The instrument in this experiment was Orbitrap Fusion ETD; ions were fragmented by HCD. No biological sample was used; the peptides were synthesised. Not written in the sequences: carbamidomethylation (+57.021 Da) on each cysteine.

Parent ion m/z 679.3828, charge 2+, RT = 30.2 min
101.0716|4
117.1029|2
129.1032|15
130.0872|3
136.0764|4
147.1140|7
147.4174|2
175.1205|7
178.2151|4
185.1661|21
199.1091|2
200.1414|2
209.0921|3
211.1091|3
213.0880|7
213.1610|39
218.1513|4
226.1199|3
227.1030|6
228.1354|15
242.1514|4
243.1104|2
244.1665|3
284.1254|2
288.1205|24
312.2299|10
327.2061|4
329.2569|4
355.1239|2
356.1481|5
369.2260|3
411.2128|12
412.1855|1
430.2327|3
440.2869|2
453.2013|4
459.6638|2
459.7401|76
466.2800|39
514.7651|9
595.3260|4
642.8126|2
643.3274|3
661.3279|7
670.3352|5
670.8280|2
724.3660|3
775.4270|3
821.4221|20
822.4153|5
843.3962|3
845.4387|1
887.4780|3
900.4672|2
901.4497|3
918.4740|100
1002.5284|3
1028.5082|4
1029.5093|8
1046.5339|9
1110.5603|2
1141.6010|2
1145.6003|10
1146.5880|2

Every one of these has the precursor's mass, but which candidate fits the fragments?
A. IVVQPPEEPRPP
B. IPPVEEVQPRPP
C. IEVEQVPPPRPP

Candidate A: IVVQPPEEPRPP. The b and y ions that match come to 12 for A, 4 for B and 4 for C.

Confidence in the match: very strong, 99%
Peaks accounted for:
| m/z | ion |
|---|---|
| 101.07 | Imm-Q |
| 185.17 | a2 |
| 199.11 | int. PE-CO |
| 200.14 | int. VQ-CO |
| 209.09 | int. PE-H2O |
| 213.16 | b2 |
| 226.12 | int. QP |
| 227.10 | int. PE |
| 228.14 | int. VQ |
| 312.23 | b3 |
| 327.21 | int. VVQ |
| 356.15 | int. PEE |
| 369.23 | y3 |
| 411.21 | y7++ |
| 440.29 | b4 |
| 453.20 | int. PPEE |
| 459.74 | y8++ |
| 466.28 | y4 |
| 514.77 | y9-H2O++ |
| 595.33 | y5 |
| 724.37 | y6 |
| 821.42 | y7 |
| 822.42 | y7 iso1 |
| 900.47 | y8-H2O |
| 901.45 | y8-NH3 |
| 918.47 | y8 |
| 1029.51 | y9-NH3 |
| 1046.53 | y9 |